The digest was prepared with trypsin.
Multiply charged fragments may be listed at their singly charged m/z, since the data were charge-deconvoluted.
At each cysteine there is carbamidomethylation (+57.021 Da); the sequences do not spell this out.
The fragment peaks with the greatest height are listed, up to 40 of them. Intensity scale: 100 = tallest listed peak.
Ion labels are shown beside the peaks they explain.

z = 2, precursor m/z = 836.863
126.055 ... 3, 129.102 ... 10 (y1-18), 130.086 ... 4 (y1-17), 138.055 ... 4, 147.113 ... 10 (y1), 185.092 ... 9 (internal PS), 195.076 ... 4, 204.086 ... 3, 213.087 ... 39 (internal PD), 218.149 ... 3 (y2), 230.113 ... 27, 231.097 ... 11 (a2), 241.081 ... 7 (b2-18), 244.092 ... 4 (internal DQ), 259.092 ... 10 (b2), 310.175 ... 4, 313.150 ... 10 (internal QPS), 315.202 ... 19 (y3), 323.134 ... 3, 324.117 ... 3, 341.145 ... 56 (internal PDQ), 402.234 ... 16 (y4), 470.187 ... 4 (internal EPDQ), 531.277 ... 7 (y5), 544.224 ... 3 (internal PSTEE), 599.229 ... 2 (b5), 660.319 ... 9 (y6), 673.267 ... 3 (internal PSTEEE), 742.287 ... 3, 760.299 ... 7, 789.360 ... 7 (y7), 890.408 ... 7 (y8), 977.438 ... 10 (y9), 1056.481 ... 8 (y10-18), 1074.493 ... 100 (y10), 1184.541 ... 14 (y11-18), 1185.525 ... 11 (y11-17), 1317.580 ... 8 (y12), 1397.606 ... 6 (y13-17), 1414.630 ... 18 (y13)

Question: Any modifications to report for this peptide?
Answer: Modifications to report: none.

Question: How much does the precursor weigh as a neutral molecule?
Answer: Applying (m/z − 1.00728) × 2 yields 1671.711 Da.

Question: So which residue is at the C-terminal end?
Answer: The residue is lysine (K).

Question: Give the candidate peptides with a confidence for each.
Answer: EEPDQPSTEEESPAK
Match confidence: 99%

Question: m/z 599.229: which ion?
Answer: The ion b5 accounts for m/z 599.229: the first 5 residues (EEPDQ), charge 1+.

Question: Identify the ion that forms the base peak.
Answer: The peak at m/z 1074.493 comes from y10, that is, the last 10 residues (PSTEEESPAK), charge 1+.

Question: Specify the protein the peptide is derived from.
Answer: SFRICE_030782 (LOC118275449, A0A2H1X1V2, Spodoptera frugiperda), residues 100 to 114.

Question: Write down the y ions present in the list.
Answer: y1, y2, y3, y4, y5, y6, y7, y8, y9, y10, y12 and y13.